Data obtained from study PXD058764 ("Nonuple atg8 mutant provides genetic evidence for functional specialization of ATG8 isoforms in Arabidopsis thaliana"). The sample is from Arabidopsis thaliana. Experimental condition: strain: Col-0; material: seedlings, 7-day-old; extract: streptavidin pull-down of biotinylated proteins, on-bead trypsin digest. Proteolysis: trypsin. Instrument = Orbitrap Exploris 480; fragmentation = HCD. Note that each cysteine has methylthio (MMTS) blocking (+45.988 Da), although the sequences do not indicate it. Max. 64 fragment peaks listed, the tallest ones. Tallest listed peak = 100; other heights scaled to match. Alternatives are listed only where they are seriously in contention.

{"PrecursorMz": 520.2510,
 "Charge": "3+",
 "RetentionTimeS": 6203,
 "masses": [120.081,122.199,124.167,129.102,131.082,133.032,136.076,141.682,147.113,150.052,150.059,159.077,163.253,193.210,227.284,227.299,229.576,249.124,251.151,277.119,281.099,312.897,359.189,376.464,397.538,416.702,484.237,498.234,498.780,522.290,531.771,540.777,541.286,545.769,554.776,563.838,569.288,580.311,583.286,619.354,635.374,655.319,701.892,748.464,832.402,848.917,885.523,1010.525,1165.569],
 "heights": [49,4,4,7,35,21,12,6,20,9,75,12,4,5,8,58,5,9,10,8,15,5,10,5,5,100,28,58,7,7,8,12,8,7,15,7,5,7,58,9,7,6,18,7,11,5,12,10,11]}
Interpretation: HLDTLHDYLGLMM
Probability correct: 0.99
Calculated mass: 1557.7320 Da
Precursor error: -0.5 ppm
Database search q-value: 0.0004
Specificity: one end was not made by the enzyme
Order not shown by the fragments: H1-L2, D3-L5
Ion assignments: 136.076 -> imm. Y, 150.059 -> y1, 251.151 -> b2, 281.099 -> y2, 359.189 -> b6++, 416.702 -> b7++, 498.234 -> b8++, 545.769 -> b9-H2O++, 554.776 -> b9++, 580.311 -> b5, 583.286 -> b10++, 832.402 -> b7, 1165.569 -> b10